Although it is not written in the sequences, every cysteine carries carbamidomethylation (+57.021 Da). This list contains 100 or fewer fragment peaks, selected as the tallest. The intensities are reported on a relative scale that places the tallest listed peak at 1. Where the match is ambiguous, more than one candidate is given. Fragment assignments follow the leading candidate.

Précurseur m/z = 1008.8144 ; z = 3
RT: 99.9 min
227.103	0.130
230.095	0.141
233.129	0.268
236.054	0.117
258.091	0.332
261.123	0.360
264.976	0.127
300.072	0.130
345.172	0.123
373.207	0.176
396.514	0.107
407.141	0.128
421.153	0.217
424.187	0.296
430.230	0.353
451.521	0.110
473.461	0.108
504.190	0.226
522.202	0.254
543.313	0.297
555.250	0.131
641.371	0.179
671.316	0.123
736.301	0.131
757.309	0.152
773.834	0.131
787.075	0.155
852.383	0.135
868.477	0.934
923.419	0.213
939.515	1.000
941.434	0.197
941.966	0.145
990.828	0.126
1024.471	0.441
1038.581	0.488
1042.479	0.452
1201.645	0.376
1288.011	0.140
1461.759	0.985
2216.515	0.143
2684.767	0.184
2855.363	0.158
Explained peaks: y3+ +PEK at 373.207, y4+ +G at 430.230, y5+ +L at 543.313, y8+ +PEV at 868.477, y9+ +A at 939.515, y10+ +V at 1038.581, y11+ +Y at 1201.645, y13+ +PY at 1461.759, b7+ at 757.309, b9+ +LA at 941.434, b10+ +T at 1042.479, b8-H2O+ at 852.383, b9-H2O+ at 923.419, b10-H2O+ at 1024.471, b14-NH3++ at 773.834, internal PE at 227.103, internal PC-CO at 230.095, internal PY-CO at 233.129, internal PC at 258.091, internal PY at 261.123, internal PCY at 421.153, internal PYY at 424.187, internal TPCY at 522.202
Peptide matches:
  ETTSHNSLATPCYTPYYVAPEVLGPEK | 90%
Calculated monoisotopic mass: 3023.4223 Da
Precursor error: -0.3 ppm
Intensity explained: 75%
Bond coverage: 11 of 26
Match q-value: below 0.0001
Protein match: non-specific serine/threonine protein kinase (mapkapk2a, A0A8C4DGK8)
Protein positions: 200-226
Species: Dicentrarchus labrax
Residues whose order the peaks leave open: E1-S7, L8-A9, P11-T14, P15-Y16, P20-V22, P25-K27

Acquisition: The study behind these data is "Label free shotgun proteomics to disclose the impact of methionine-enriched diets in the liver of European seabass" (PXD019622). The sample was prepared from Dicentrarchus labrax. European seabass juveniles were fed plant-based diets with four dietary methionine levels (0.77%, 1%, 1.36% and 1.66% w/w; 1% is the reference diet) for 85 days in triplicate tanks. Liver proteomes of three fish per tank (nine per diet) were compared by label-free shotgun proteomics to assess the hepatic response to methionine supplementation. Sample details: material: liver; time: 85 days of feeding. Proteolytic enzyme: trypsin. The data come from Q Exactive.